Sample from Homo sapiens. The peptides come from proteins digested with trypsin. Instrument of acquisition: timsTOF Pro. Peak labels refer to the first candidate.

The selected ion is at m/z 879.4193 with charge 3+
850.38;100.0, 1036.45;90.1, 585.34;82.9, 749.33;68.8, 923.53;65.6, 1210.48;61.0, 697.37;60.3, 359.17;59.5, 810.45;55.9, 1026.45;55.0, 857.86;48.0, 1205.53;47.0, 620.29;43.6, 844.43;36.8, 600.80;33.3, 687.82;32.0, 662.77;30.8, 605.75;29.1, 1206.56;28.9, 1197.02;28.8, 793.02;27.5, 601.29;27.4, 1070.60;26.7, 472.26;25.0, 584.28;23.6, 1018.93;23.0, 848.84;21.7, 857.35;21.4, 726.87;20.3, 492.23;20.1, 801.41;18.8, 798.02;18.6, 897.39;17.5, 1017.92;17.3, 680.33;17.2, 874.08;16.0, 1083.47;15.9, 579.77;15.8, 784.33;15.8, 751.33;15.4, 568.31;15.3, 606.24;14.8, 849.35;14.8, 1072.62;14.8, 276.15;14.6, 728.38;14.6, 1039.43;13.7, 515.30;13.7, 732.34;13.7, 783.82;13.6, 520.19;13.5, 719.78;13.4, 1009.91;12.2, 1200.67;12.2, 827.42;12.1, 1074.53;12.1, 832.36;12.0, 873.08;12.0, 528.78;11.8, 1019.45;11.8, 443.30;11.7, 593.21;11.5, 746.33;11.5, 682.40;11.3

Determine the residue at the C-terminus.
Lysine, i.e. K.

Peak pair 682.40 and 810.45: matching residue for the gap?
gap=128.05; residue=glutamine (Q); residue mass=128.06

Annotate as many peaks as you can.
276.15 y2
492.23 y4
620.29 y5
749.33 y6
850.38 y7
1036.45 y9
1210.48 y10
605.75 y10++
662.77 y11++
719.78 y12++
783.82 y13++
857.35 y14++
1026.45 y17++
1083.47 y18++
1205.53 y20++
585.34 b5
682.40 b6
810.45 b7
923.53 b8
1070.60 b9
832.36 y7-H2O
848.84 y14-NH3++
1017.92 y17-NH3++
1197.02 y20-NH3++
568.31 b5-NH3
697.37 int PFNPQL

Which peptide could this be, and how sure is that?
LLPFNPQLFQNNC[Propionamide]GETEQDTEK, firm, 99%

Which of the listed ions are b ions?
b5, b6, b7, b8 and b9.

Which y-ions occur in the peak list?
y2, y4, y5, y6, y7, y9, y10, y11, y12, y13, y14, y17, y18 and y20.